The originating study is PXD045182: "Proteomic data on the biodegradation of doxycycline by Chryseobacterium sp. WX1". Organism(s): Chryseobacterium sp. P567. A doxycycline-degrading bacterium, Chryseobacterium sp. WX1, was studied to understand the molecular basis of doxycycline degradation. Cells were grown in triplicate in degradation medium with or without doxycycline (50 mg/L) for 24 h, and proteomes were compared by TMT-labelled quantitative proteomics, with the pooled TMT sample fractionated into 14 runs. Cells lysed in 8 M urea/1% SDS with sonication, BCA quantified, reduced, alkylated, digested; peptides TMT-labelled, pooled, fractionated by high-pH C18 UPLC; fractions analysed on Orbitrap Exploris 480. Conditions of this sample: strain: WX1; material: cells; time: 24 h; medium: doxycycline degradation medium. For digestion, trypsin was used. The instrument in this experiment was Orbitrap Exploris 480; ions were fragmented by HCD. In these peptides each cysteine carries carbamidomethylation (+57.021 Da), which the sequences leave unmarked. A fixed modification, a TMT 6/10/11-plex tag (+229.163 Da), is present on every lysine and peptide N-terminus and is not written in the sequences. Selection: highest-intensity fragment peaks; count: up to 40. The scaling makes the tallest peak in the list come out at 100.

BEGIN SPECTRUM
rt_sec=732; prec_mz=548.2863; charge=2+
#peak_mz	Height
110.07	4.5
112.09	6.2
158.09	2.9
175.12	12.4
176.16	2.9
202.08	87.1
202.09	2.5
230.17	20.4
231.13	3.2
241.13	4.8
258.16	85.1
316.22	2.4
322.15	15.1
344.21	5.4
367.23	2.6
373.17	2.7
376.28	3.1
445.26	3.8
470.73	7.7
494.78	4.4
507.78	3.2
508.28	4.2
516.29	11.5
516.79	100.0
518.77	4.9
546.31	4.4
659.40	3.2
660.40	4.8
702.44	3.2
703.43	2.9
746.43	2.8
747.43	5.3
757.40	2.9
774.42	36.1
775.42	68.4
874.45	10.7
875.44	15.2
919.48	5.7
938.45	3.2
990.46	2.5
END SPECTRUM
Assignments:
y2-CH4SO: 258.16
b5: 774.42
intact tag: 230.17
y2: 322.15
y1: 175.12
prec-CH4SO^2+: 516.29
imm. R-NH3: 112.09
b1: 344.21
b3: 546.31
b2: 445.26
b4: 659.40
y1-NH3: 158.09
a5: 746.43
a1: 316.22
First choice: NTTLDM[+15.9949]R (prob. 0.99)
PTMs: oxidation on M6 | Calculated mass: 1094.5593 Da | Matched intensity: 37% | Source protein: Cell surface protein SprA (sprA, A0AAD1DWI7) | Measured neutral mass: 1094.558 Da | Order taken from the database: none